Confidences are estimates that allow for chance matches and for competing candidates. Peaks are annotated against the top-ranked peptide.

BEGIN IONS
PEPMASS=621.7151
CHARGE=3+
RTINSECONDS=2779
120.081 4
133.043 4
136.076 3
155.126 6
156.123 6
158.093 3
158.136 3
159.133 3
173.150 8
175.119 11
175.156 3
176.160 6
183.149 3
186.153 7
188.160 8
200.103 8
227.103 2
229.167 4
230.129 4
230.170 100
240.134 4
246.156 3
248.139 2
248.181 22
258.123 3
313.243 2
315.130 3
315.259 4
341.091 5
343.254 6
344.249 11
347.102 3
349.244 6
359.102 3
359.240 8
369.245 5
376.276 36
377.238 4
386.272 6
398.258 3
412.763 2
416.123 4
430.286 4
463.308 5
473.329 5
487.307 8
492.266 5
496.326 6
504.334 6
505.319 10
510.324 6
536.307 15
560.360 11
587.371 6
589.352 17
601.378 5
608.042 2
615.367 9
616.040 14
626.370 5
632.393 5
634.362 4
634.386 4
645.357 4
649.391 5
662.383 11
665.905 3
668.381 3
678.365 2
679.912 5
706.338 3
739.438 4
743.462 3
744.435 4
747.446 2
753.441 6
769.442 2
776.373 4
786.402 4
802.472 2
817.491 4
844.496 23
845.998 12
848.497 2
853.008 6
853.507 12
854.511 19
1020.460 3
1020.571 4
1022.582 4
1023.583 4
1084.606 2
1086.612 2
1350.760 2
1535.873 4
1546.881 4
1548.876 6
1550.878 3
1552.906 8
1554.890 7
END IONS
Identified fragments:
  376.276 y1
  505.319 y2
  634.362 y3
  747.446 y4
  844.496 y5
  601.378 y6(2+)
  665.905 y7(2+)
  739.438 y8(2+)
  386.272 b1
  662.383 b3
  510.324 b4(2+)
  679.912 b7(2+)
  744.435 b8(2+)
  487.307 y2-H2O
  645.357 b3-NH3
  634.386 a3
  616.040 p-NH3(3+)
  120.081 immonium F
  230.170 intact tag
Call: (tmt)-RFEK(tmt)PLEEK(tmt)
Probability correct: 0.99
Alternative assignments: none close
Molecular formula: C77[13C]12H146N17[15N]3O22
Calculated mass: 1862.1234 Da
Explained intensity: 37%
Bonds covered: 8 of 8
Protein match: SERPINE1 mRNA-binding protein 1 (Serbp1, Q9CY58)
Protein positions: 137-145

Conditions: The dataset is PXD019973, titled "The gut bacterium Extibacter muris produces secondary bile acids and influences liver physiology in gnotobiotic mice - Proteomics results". Organism: Mus musculus. Experimental condition: material: liver. The protease used was trypsin. Data were collected on Q Exactive HF.